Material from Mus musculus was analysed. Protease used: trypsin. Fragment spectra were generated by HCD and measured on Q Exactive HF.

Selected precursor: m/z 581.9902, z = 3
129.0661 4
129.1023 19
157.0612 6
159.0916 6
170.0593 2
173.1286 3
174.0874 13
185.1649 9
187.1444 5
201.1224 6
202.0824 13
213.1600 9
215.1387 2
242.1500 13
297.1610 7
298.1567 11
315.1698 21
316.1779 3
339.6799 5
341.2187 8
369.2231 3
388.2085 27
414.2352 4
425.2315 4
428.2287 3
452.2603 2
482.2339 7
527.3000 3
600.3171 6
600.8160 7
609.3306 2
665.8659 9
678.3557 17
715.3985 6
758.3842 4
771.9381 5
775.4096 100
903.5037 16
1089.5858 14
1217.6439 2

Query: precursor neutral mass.
1742.949 Da, calculated as (m/z − 1.00728) × 3.

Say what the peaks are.
159.0916 = W immonium, 173.1286 = internal-SL-CO, 174.0874 = a2, 185.1649 = internal-LV-CO, 201.1224 = internal-SL, 202.0824 = b2, 213.1600 = internal-LV, 242.1500 = internal-LQ, 315.1698 = b3, 339.6799 = y6²⁺, 341.2187 = internal-VLQ, 388.2085 = y7²⁺, 414.2352 = b4, 428.2287 = internal-LQW, 452.2603 = y8²⁺, 482.2339 = y4, 527.3000 = internal-VLQW, 600.3171 = y10-H2O²⁺, 600.8160 = y10-NH3²⁺, 609.3306 = y10²⁺, 665.8659 = y11²⁺, 678.3557 = y6, 715.3985 = y12²⁺, 758.3842 = y7-NH3, 771.9381 = y13²⁺, 775.4096 = y7, 903.5037 = y8, 1089.5858 = y9, 1217.6439 = y10

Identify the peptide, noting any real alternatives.
1. NSLVLQWKPPVYSGR - high, 99%

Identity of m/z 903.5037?
The peak at m/z 903.5037 is y8: the last 8 residues (KPPVYSGR), charge 1+.

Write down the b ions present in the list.
b2, b3 and b4.